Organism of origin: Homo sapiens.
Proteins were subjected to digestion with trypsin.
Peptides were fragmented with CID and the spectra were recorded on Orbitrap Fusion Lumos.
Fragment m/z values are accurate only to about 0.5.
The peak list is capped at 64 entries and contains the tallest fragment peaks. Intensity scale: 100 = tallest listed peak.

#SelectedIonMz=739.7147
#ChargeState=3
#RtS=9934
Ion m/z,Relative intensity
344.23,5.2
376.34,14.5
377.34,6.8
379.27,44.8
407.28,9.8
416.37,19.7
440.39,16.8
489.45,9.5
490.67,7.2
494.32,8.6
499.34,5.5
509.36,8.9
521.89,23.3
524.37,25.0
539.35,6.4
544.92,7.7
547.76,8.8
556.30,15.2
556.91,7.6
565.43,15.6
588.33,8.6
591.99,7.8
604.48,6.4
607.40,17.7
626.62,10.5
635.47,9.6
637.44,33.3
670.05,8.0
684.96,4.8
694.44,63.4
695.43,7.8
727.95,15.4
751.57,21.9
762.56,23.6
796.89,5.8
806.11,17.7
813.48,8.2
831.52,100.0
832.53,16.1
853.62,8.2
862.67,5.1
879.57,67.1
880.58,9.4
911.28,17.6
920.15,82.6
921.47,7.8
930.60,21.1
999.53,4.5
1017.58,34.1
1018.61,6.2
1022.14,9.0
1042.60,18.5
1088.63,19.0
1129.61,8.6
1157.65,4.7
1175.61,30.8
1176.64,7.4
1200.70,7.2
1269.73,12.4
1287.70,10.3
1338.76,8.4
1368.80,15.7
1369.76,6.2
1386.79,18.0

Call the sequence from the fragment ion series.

The precursor sits at m/z 739.7147 with charge 3+, so the neutral mass is 2216.122 Da.

Start at 19.018 (water plus a proton) and follow the y series from the C-terminus:
y? 379.27: +360.25 = unidentified residues
y? 494.32: +115.05 = D
y? 607.40: +113.08 = L/I
y? 694.44: +87.04 = S
y? 831.52: +137.08 = H
y? 930.60: +99.08 = V
y? 1017.58: +86.98 = S
y? 1088.63: +71.05 = A
y? 1175.61: +86.98 = S
y? 1338.76: +163.15 = Y
MH+ minus the last y ion: 878.37 = unidentified residues

We read the b series from the N-terminus, starting from a proton (1.007):
b1 377.34: +376.33 = F with the terminal +229.16
b2 524.37: +147.03 = F
b3 637.44: +113.07 = L/I
b4 751.57: +114.13 = N
b5 879.57: +128.00 = Q
b6 1042.60: +163.03 = Y
b7 1129.61: +87.01 = S
b8 1200.70: +71.09 = A
b9 1287.70: +87.00 = S
b10 1386.79: +99.09 = V

Together the steps give [+229.1629]-FFLNQYSASVHSLD(360.25 Da), with each open stretch written as its mass. Mass does not tell L from I, so L stands for either.

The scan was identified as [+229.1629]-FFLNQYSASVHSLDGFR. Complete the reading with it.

360.25: GFR, 360.191 by calculation
The whole peptide comes to 2216.122 Da, against 2216.122 measured.

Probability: 99%
Fragment ions: b4^2 = 376.34, b1 = 377.34, y3 = 379.27, y7^2 = 416.37, y4 = 494.32, y9^2 = 509.36, b2 = 524.37, y10^2 = 544.92, y15^3 or b7^2 = 565.43, y11^2 = 588.33, b8-H2O^2 = 591.99, y5 = 607.40, b9-H2O^2 = 635.47, b3 = 637.44, y12^2 = 670.05, b10-H2O^2 = 684.96, y6 = 694.44, y6 iso1 = 695.43, b4 = 751.57, b11^2 = 762.56, b12-H2O^2 = 796.89, b12^2 = 806.11, y7-H2O = 813.48, y7 = 831.52, y7 iso1 = 832.53, b13-H2O^2 = 853.62, b5 = 879.57, b5 iso1 = 880.58, b14-H2O^2 = 911.28, b14^2 = 920.15, y8 = 930.60, y9-H2O = 999.53, y9 = 1017.58, y9 iso1 = 1018.61, b16^2 = 1022.14, b6 = 1042.60, y10 = 1088.63, b7 = 1129.61, y11-H2O = 1157.65, y11 = 1175.61, y11 iso1 = 1176.64, b8 = 1200.70, b9-H2O = 1269.73, b9 = 1287.70, y12 = 1338.76, b10-H2O = 1368.80, b10 = 1386.79